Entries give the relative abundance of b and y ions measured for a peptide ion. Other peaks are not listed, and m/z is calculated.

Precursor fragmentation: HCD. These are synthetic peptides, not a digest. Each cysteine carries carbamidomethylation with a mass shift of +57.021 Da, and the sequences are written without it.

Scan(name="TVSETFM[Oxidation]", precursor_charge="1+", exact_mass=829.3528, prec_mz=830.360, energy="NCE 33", peaks=[(166.053, 100, "y1"), (201.123, 28, "b2"), (288.155, 11, "b3"), (313.122, 100, "y2"), (414.169, 30, "y3"), (417.198, 9, "b4"), (518.246, 7, "b5"), (543.212, 2, "y4"), (630.244, 7, "y5"), (665.314, 1, "b6")])

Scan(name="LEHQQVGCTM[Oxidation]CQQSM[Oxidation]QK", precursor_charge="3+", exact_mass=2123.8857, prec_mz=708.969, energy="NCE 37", peaks=[(147.113, 29, "y1"), (243.134, 6, "b2"), (275.171, 28, "y2"), (318.659, 6, "b5^2"), (368.193, 4, "b6^2"), (380.193, 62, "b3"), (396.704, 11, "b7^2"), (422.207, 43, "y3"), (476.719, 3, "b8^2"), (508.251, 58, "b4"), (509.239, 86, "y4"), (527.243, 4, "b9^2"), (536.715, 3, "y8^2"), (587.238, 7, "y9^2"), (636.310, 100, "b5"), (637.297, 66, "y5"), (735.378, 71, "b6"), (765.356, 23, "y6"), (792.400, 48, "b7"), (925.387, 44, "y7"), (952.431, 20, "b8"), (1053.478, 9, "b9"), (1072.422, 10, "y8"), (1173.470, 4, "y9"), (1200.514, 6, "b10")])

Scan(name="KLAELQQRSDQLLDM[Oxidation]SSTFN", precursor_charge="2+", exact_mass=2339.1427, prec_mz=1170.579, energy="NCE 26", peaks=[(555.350, 17, "b5"), (702.276, 33, "y6"), (817.303, 17, "y7"), (819.944, 50, "b14^2"), (893.462, 50, "b15^2"), (930.387, 17, "y8"), (936.978, 50, "b16^2"), (980.494, 50, "b17^2"), (1031.018, 67, "b18^2"), (1104.552, 100, "b19^2")])

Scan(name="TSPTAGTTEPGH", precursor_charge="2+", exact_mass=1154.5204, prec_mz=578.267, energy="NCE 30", peaks=[(156.077, 9, "y1"), (189.087, 10, "b2"), (213.098, 2, "y2"), (310.151, 37, "y3"), (439.194, 2, "y4"), (484.228, 100, "y10^2"), (515.246, 1, "b6"), (527.744, 4, "y11^2"), (540.241, 6, "y5"), (641.289, 5, "y6"), (698.310, 18, "y7"), (769.348, 21, "y8"), (870.395, 12, "y9"), (967.448, 12, "y10")])